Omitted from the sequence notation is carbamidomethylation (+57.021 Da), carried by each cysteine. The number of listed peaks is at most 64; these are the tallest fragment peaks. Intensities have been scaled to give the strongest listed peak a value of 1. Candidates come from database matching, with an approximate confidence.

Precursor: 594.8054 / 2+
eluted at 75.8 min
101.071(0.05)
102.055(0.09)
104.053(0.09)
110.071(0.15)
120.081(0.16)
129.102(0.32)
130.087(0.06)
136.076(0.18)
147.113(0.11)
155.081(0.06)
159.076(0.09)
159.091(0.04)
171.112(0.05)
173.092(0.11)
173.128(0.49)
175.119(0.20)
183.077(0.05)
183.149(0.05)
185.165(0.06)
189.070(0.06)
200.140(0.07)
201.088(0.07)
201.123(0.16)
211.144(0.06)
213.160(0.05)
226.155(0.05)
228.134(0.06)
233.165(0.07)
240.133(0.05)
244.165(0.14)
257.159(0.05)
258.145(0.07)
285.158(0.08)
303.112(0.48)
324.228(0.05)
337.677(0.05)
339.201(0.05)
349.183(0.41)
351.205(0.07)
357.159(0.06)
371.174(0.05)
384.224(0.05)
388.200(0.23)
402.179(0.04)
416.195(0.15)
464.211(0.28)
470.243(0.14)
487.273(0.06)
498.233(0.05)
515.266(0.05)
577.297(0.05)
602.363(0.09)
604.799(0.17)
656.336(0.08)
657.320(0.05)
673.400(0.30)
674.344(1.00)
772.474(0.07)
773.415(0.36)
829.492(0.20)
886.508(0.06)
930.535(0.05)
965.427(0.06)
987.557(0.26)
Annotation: 104.053 -> imm(M); 175.119 -> y1; 183.149 -> internal PL-28; 185.165 -> internal IV-28; 189.070 -> b2; 200.140 -> internal NI-28; 211.144 -> internal PL; 213.160 -> internal IV; 228.134 -> internal NI; 285.158 -> internal GNI; 303.112 -> b3; 337.677 -> y6^2; 349.183 -> y3; 384.224 -> internal GNIV; 388.200 -> a4; 416.195 -> b4; 464.211 -> y4; 487.273 -> a5; 498.233 -> b5-17; 515.266 -> b5; 577.297 -> y5; 656.336 -> y6-18; 657.320 -> y6-17; 674.344 -> y6; 773.415 -> y7; 886.508 -> y8
Assignment: MGNIVPLN[+0.9840]SSR
Match probability: 0.99
Other candidates: nothing close
Elemental formula: C49H85N15O17S
Monoisotopic mass: 1187.5969 Da
Mass error: -0.5 ppm
Measured neutral mass: 1187.596 Da

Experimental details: The sample originates from Mus musculus. The sample: genotype: wild type; material: kidney; extract: integral membrane fraction (carbonate-extracted); time: adult. The enzyme used for digestion was trypsin.